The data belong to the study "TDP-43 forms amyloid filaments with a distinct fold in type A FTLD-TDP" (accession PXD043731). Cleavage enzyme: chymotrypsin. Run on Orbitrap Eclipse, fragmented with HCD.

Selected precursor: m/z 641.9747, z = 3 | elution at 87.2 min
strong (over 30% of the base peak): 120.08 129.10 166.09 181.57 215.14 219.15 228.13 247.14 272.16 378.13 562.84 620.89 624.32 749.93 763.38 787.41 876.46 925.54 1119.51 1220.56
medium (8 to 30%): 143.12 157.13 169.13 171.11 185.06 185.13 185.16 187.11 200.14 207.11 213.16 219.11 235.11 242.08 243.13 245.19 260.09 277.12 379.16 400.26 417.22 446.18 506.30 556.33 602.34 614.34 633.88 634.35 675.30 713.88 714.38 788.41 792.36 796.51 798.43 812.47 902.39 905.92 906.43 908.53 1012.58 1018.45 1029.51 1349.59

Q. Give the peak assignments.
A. 166.09 (y1+ +F), 788.41 (y6+), 1018.45 (y8+ +DD), 1119.51 (y9+ +T), 1220.56 (y10+ +T), 1349.59 (y11+ +E), 675.30 (y11++), 792.36 (y13++ +SF), 905.92 (y16++ +GGL), 171.11 (b2+ +IG), 228.13 (b3+ +G), 143.12 (a2+), 200.14 (a3+), 120.08 (F immonium)

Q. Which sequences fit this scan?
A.
  IGGLSFETTDDSLREHF | 99%

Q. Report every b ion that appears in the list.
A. b2 and b3.

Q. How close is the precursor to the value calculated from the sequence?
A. Theory gives m/z 641.9743; the error is then +0.6 ppm.

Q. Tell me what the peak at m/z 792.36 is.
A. What appears at m/z 792.36 is y13++, namely the last 13 residues (SFETTDDSLREHF), charge 2+.